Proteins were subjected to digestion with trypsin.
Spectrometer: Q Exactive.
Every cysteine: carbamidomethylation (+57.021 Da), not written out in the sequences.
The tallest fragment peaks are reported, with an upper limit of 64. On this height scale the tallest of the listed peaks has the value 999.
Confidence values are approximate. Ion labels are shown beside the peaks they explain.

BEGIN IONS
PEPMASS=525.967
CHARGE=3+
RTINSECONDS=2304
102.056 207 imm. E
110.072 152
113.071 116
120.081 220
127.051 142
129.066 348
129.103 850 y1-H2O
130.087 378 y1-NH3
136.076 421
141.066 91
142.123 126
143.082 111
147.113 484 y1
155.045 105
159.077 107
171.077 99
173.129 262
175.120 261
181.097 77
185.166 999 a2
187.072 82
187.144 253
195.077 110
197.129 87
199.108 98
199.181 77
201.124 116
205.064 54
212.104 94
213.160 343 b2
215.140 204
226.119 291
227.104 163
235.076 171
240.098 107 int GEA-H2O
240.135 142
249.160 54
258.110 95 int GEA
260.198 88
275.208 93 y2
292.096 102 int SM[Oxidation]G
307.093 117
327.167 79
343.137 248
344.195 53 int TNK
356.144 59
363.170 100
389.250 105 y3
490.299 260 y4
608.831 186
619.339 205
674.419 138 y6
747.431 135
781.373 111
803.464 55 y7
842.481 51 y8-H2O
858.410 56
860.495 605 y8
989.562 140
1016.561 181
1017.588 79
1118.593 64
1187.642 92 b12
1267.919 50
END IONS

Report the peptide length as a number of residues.
15 amino acid residues.

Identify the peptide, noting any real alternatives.
IVLSM[Oxidation]GVGEALTNKK [99%]

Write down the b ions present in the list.
b2 and b12.